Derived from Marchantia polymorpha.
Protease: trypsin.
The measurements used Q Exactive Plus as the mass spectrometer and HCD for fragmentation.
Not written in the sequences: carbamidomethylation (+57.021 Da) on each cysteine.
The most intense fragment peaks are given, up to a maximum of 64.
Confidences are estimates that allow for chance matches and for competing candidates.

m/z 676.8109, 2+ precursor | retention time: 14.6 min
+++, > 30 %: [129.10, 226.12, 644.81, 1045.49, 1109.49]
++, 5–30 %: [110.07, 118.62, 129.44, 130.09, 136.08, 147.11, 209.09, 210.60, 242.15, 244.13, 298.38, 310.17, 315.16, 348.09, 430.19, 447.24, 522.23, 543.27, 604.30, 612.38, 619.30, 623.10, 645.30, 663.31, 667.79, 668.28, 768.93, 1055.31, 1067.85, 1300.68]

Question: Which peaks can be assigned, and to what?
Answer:
imm H 110.07
y1-H2O 129.10
y1-NH3 130.09
imm Y 136.08
y1 147.11
b2-H2O 226.12
b2 244.13
y2 310.17
b4 430.19
y3 447.24
b9++ 522.23
b5 543.27
y10++ 619.30
parent-CH4SO++ 644.81
y5-H2O 645.30
y5 663.31
parent-H2O++ 667.79
y9-CH4SO 1045.49
y9 1109.49

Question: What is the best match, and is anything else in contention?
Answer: DKGEIM[Oxidation]SEHYK
P(correct): 99%
Competing matches: none close

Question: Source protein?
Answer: Leucine carboxyl methyltransferase 1 homolog (MARPO_0013s0063, A0A2R6XI96), residues 140 to 150.

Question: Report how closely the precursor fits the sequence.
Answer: From the calculated m/z, 676.8112, an error of -0.4 ppm follows.